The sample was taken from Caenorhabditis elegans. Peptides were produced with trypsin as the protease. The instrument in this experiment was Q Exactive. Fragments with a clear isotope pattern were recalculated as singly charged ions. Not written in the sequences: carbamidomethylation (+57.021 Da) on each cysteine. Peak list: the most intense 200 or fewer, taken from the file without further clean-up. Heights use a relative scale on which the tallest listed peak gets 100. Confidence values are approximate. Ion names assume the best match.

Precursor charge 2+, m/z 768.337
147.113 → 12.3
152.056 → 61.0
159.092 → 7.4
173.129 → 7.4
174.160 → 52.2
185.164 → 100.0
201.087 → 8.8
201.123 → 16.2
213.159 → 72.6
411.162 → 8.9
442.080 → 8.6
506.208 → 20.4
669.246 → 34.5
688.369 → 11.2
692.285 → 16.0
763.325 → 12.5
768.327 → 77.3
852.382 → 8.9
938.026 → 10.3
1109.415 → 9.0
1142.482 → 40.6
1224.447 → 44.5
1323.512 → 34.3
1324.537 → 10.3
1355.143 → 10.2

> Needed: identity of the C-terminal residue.
K, lysine.

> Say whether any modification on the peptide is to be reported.
The answer is no.

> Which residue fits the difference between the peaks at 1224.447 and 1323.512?
Difference 99.065, in line with valine (V) (residue mass 99.068).

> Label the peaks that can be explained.
y1 (147.113), y4 (506.208), y5 (692.285), y6 (763.325), y9 (1109.415), y10 (1224.447), y11 (1323.512), b2 (213.159), a2 (185.164), immonium W (159.092)

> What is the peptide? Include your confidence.
#1 IVVDDCAAWDEDK (99%)

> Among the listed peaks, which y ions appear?
y1, y4, y5, y6, y9, y10 and y11.

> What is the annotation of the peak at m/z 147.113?
The ion observed at m/z 147.113 is y1. It represents the last residue (K), charge 1+.

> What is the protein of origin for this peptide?
MOSC domain-containing protein (CELE_F56A11.5, U4PC34), residues 241 to 253.

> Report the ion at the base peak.
m/z 185.164 represents a2, namely the first 2 residues (IV), charge 1+, minus CO.